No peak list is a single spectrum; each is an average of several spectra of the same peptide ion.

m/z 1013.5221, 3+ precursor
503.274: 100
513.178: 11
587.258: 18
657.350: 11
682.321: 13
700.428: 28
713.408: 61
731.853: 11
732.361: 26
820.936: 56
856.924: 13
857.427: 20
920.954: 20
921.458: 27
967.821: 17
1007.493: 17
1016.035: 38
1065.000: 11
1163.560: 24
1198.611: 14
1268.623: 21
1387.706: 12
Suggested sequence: HQC[+57.0215]SPAQLALAWVLHQGDDVVPIPGTTK [fairly confident]
Modifications: carbamidomethylation on C3
Monoisotopic mass: 3037.5444 Da
Intensity explained: 70%
Stretches of unproven order: Q2-S4, P5-W12, G17-V21, P22-I23, P24-K28
Fragment annotation: 503.274 [y5]; 513.178 [b4]; 682.321 [b12(2+)]; 713.408 [y7]; 731.853 [b13(2+)]; 732.361 [y14(2+)]; 856.924 [b15(2+)]; 857.427 [b15(2+)+i]; 920.954 [b16(2+)]; 921.458 [b16(2+)+i]; 967.821 [y27(3+)]; 1007.493 [precursor-18(3+)]; 1163.560 [b21(2+)]; 1198.611 [y12]; 1268.623 [b23(2+)]

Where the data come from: The origin of the sample is Zea mays. Note that fragmentation was by CID.